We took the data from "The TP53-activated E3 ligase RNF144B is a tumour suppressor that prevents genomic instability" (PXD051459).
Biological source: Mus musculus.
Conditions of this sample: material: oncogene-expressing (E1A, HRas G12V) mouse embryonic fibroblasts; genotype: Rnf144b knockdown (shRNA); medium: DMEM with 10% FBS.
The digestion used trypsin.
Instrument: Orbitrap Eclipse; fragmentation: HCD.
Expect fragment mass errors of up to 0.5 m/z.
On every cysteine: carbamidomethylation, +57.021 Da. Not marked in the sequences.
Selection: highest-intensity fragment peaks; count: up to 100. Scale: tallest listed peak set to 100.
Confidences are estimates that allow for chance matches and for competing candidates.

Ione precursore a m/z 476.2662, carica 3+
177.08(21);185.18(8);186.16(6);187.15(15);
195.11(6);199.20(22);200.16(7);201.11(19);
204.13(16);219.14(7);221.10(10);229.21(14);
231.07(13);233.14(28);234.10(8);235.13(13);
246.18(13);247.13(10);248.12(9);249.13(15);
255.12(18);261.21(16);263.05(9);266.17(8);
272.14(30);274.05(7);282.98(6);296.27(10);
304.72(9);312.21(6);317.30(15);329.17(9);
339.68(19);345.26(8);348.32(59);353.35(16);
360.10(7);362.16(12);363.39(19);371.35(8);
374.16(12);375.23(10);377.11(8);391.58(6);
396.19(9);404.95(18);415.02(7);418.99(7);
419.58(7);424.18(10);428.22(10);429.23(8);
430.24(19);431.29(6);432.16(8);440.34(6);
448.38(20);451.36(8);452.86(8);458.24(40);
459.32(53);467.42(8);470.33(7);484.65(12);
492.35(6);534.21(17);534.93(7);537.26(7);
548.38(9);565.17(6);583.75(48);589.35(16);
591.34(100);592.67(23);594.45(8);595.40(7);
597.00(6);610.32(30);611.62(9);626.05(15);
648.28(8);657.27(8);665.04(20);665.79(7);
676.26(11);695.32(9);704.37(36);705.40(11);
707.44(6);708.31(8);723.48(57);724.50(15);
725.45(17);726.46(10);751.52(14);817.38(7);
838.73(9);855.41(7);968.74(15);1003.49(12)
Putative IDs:
* LFVVLEHMSPVR (confident)
PTMs: none
Monoisotopic mass: 1425.7802 Da
Precursor mass error: -2.4 ppm
Intensity explained: 19%
Species: Mus musculus
Fragment matches:
274.05	y2 +VR
371.35	y3 +P
458.24	y4 +S
589.35	y5 +M
855.41	y7 +EH
428.22	y7++
534.21	y9++ +VL
583.75	y10++ +V
657.27	y11++ +F
261.21	b2 +LF
360.10	b3 +V
459.32	b4 +V
440.34	y4-H2O
233.14	a2